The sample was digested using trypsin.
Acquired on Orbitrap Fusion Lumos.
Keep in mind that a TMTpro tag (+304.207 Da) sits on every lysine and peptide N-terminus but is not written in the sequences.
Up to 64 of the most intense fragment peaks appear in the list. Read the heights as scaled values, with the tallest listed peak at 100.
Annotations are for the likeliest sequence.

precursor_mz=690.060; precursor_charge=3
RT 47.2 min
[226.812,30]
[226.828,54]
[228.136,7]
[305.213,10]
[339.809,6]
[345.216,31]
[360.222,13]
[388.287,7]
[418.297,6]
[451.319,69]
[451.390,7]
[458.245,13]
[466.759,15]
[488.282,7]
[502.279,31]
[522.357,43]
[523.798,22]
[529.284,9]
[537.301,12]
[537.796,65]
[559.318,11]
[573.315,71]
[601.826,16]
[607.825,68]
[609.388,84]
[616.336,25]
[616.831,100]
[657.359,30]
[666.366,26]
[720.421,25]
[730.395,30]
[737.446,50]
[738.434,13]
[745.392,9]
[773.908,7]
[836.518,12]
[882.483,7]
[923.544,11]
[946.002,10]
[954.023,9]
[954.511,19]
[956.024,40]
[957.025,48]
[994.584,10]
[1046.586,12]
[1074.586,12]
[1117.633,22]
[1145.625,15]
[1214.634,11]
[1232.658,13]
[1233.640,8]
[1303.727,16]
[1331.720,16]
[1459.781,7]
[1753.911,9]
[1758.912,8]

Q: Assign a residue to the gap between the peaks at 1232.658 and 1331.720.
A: A residue mass of 99.068, that of valine (V), matches the observed gap of 99.062.

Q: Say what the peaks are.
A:
b9^2 616.83
y3 609.39
b8^2 573.32
y1 451.32
b9-H2O^2 607.83
b7^2 537.80
y4 737.45
y2 522.36
b6^2 502.28
b3^2 345.22
b11^2 730.40
b10-H2O^2 657.36
b10^2 666.37
y4-NH3 720.42
a8 1117.63
a10 1303.73
b10 1331.72
b5^2 466.76
b8 1145.63
y4-H2O^2 360.22
b9 1232.66
b5-NH3^2 458.25
y5 836.52
b7 1074.59
a7 1046.59
y6 923.54
b9-H2O 1214.63
cleaved tag 305.21
y7 994.58
b7-NH3^2 529.28
VQ internal 228.14
b12^2 773.91
b11 1459.78

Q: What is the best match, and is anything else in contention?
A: RLN(deam)NEAAASVQSAK [0.90]; or RLNN(deam)EAAASVQSAK [0.05]

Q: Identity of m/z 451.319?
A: That's y1 at m/z 451.319, in other words the last residue (K), charge 1+.

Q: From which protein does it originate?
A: Uncharacterized protein (Bd3702, Q6MH56), residues 199 to 212.

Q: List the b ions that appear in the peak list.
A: b3, b5, b6, b7, b8, b9, b10, b11 and b12.